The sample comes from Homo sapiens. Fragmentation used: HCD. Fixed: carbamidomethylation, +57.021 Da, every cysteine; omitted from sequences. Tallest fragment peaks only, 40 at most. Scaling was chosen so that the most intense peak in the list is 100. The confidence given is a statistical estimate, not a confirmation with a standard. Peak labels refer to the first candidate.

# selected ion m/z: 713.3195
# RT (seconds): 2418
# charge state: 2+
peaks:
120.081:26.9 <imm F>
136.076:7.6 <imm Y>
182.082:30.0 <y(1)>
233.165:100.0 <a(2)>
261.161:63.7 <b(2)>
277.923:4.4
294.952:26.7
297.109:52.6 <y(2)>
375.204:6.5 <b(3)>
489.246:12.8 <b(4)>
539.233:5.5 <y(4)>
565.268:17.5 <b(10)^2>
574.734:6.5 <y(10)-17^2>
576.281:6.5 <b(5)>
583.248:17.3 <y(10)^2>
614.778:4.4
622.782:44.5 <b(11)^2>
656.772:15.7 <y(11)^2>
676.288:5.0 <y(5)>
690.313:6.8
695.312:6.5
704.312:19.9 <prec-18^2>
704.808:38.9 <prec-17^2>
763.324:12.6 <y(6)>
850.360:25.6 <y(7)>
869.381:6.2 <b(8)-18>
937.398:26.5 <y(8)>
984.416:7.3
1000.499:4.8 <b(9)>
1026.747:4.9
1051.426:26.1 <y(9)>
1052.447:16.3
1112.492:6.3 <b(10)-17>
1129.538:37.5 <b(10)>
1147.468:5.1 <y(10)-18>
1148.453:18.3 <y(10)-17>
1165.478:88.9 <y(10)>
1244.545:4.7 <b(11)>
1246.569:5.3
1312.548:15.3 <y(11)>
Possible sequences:
#1 LFNNSSSHLEDY [99%]
Modified residues: none; Chemical formula: C62H88N16O23; Theoretical neutral mass: 1424.6208 Da; Precursor error: +2.5 ppm; Observed mass: 1424.624 Da; Order not fixed by the main ion series: none